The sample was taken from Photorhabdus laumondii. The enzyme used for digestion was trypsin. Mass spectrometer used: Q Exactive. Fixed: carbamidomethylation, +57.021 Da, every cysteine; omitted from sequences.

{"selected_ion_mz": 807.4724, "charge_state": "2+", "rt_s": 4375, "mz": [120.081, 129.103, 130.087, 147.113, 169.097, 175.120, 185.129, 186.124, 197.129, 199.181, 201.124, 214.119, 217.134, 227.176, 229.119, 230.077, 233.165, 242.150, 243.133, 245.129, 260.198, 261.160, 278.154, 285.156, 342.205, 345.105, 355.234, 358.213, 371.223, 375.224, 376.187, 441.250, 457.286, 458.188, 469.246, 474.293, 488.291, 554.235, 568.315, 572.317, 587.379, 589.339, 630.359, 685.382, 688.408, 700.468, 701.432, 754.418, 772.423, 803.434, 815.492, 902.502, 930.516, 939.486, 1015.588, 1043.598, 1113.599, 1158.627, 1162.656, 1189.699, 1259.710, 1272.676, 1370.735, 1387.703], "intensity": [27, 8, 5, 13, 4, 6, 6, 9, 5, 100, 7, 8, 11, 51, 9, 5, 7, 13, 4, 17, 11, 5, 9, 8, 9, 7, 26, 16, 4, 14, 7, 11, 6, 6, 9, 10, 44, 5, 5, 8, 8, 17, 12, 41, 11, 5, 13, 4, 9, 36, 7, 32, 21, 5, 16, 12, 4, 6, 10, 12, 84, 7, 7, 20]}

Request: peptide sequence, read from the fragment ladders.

The precursor m/z of 807.4724 at charge 2+ translates to a neutral mass of 1612.930 Da.

y ladder, starting at 19.018 for water plus a proton, read from the C-terminus:
y1 147.113: +128.095 = K
y2 278.154: +131.041 = M
y4 488.291: +210.137 = a gap, perhaps L/I + P
y5 589.339: +101.048 = T
y6 688.408: +99.069 = V
y7 803.434: +115.026 = D
y8 902.502: +99.068 = V
y9 1015.588: +113.086 = L/I
y10 1162.656: +147.068 = F
y11 1259.710: +97.054 = P
Step from the final y ion to the whole peptide (MH+): 354.23 = an unresolved gap

Starting from a proton (1.007), the b series reads from the N-terminus:
b2 227.176: +226.169 = possibly L/I + L/I
b3 355.234: +128.058 = Q

Combined: [226.169]QPFLVDVT[210.137]MK. These steps give only the mass of each gap. L is written for L/I.

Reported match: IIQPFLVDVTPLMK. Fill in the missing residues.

- II: calculated 226.168, observed 226.169
- PL: calculated 210.137, observed 210.137
Total: 1612.926 Da calculated, 1612.930 Da from the precursor.

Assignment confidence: very high
Peak assignments: imm(F) (120.08); y1-H2O (129.10); y1-NH3 (130.09); y1 (147.11); a2 (199.18); internal-VT (201.12); internal-PF-CO (217.13); b2 (227.18); internal-FL-CO (233.17); internal-IQ (242.15); internal-PF (245.13); internal-FL (261.16); y2 (278.15); b3 (355.23); internal-PFL (358.21); internal-PFLV (457.29); y4 (488.29); y5-NH3 (572.32); y5 (589.34); y11 2+ (630.36); y12-H2O 2+ (685.38); y6 (688.41); y7 (803.43); y8 (902.50); y9 (1015.59); y10 (1162.66); y11 (1259.71); y12-NH3 (1370.74)